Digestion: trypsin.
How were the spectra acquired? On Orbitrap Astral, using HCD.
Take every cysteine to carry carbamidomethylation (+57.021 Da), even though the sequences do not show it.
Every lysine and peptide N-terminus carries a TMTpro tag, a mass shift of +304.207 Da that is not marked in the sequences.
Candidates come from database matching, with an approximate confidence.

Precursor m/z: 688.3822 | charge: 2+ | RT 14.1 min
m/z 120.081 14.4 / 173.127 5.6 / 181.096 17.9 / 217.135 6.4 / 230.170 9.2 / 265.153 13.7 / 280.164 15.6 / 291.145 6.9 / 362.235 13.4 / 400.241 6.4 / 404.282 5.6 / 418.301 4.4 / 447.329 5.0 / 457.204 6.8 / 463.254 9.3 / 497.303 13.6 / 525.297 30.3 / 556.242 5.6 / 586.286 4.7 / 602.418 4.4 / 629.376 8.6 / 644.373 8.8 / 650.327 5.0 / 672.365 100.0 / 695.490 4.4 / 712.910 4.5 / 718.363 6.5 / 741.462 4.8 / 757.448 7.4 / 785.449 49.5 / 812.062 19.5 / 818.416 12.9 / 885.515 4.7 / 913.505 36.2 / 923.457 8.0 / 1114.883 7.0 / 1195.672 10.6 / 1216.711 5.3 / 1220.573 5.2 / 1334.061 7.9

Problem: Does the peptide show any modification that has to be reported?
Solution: Nope.

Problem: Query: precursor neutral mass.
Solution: M = (m/z − 1.00728) × 2 = 1374.750 Da.

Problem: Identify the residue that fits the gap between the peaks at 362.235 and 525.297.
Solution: The match is tyrosine (Y): gap 163.062, residue mass 163.063.

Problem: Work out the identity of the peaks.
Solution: immonium F 120.081 | y2 265.153 | b1 362.235 | y4 463.254 | a2 497.303 | b2 525.297 | a3 644.373 | b3 672.365 | a4 757.448 | b4 785.449 | a5 885.515 | b5 913.505

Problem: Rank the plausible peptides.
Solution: GYFIQPTVF (confidence 0.99)

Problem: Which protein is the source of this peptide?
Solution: Aldehyde dehydrogenase, mitochondrial (ALDH2, P05091), residues 395 to 403.

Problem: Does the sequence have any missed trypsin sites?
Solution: Missed cleavages: none.

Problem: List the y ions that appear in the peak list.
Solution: y2 and y4.